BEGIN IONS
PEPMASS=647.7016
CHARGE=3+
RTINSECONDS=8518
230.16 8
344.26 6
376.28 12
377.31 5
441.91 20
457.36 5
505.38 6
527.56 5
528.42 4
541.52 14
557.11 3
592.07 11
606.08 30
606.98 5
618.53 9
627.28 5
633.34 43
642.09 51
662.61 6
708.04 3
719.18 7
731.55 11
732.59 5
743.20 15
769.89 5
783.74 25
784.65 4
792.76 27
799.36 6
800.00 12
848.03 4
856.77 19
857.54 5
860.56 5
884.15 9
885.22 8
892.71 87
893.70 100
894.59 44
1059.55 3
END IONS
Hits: {"[TMT6plex]-NLATTVTEEILEK[TMT6plex] with a sodium ion in place of a proton (+21.982 Da); the site is not settled": "90%"}
Precursor neutral mass: 1940.083 Da
Fragment annotation:
344.26	b1
376.28	y1
457.36	b2
505.38	y2
528.42	b3
541.52	b8^2
557.11	y7^2
606.08	b9^2
618.53	y3
642.09	precursor-H2O^3
662.61	b10^2
719.18	b11^2
731.55	y4
732.59	y4+i
743.20	y11^2
783.74	b12^2
799.36	y12^2
860.56	y5

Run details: The sample material stems from Homo sapiens. Enzymatic digestion was performed using trypsin. Spectra were recorded on Orbitrap Fusion Lumos using CID fragmentation. Fragment m/z values are accurate only to about 0.5.